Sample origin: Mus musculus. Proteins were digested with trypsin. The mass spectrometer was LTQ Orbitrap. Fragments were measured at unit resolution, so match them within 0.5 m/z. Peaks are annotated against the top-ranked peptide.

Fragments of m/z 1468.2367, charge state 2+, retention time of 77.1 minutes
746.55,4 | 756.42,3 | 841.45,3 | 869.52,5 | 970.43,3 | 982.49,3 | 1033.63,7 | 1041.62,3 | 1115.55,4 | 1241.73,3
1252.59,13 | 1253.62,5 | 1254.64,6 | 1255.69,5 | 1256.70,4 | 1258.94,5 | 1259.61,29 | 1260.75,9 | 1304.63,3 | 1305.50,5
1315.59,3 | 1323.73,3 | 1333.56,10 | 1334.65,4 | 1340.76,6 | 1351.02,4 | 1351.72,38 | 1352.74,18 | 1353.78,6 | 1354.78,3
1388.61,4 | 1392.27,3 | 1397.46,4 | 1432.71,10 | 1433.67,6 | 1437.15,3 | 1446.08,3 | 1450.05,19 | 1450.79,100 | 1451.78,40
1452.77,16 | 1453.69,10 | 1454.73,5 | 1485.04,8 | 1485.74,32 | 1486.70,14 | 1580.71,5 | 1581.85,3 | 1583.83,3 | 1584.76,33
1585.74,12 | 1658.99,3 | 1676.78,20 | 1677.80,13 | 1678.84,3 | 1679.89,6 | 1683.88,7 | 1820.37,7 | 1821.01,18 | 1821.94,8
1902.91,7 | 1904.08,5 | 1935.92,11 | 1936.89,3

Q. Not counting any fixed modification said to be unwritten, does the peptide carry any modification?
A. Yes. What should be reported: a heavy SILAC label on K28.

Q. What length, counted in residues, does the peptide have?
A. It contains 28 residues.

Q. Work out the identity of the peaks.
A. 1033.63 is y9; 1259.61 is y11 +PE; 1388.61 is y12 +E; 1485.74 is y13 +P; 1584.76 is y14 +V; 1683.88 is y15 +V; 1821.01 is y16 +H; 1935.92 is y17 +D; 1340.76 is y25^2+; 1115.55 is b12; 1252.59 is b13 +H; 1351.72 is b14 +V; 1450.79 is b15 +V; 1676.78 is b17 +PE; 1902.91 is b19 +PE; 841.45 is y7-H2O; 756.42 is b9-H2O; 869.52 is b10-H2O; 982.49 is b11-H2O; 1333.56 is b14-H2O; 1658.99 is b17-H2O; 1323.73 is a14; 1432.71 is y27^2+ or b15-H2O; 1253.62 is b13 M+1; 1260.75 is y11 M+1; 1334.65 is b14-H2O M+1; 1352.74 is b14 M+1; 1451.78 is b15 M+1; 1486.70 is y13 M+1; 1585.74 is y14 M+1; 1677.80 is b17 M+1; 1821.94 is y16 M+1; 1904.08 is b19 M+1; 1936.89 is y17 M+1

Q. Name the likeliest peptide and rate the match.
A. AALAGGTTMIIDHVVPEPESSLTEAYEK(+6), 99%

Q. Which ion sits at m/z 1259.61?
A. Ion: y11. m/z: 1259.61. Corresponds to the last 11 residues (PESSLTEAYEK), charge 1+.